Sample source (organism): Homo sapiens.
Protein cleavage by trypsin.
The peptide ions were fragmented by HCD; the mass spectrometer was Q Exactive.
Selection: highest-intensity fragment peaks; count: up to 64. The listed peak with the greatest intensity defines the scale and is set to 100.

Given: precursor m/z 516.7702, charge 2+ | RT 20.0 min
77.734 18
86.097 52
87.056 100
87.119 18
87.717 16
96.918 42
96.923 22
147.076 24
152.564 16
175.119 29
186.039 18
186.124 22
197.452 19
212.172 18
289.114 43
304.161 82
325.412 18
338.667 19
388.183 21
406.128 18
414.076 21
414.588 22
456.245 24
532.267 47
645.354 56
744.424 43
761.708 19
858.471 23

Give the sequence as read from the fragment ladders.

Neutral mass 1031.526 Da (precursor m/z 516.7702, 2+).

y series, C-terminal end first, starting from the mass of water plus a proton (19.018):
y1 175.119: +156.101 = R
y2 304.161: +129.042 = E
y4 532.267: +228.106 = a mass that would fit D + L/I, or E + V, or M + P
y5 645.354: +113.087 = L/I
y6 744.424: +99.070 = V
y7 858.471: +114.047 = N
From the last y ion to the whole peptide (MH+): 174.06 = perhaps S + S

Take a proton (1.007) as the start and read the b series from the N-terminus:
b? 289.114: +288.107 = a mass that would fit C(+57.02) + K, or C(+57.02) + Q
b? 388.183: +99.069 = V

Combined: [174.06]NVL[228.106]ER. These steps give only the mass of each gap. L is written for L/I.

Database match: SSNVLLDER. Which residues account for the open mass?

Gap 174.06 -> SS (174.064)
Gap 228.106 -> LD (228.111)
Its calculated mass is 1031.525 Da, and the precursor gives 1031.526.

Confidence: very strong
Fragment annotation: 175.119 (y1), 304.161 (y2), 532.267 (y4), 645.354 (y5), 744.424 (y6), 858.471 (y7), 289.114 (b3), 388.183 (b4), 147.076 (a2), 86.097 (imm L/I), 87.056 (imm N)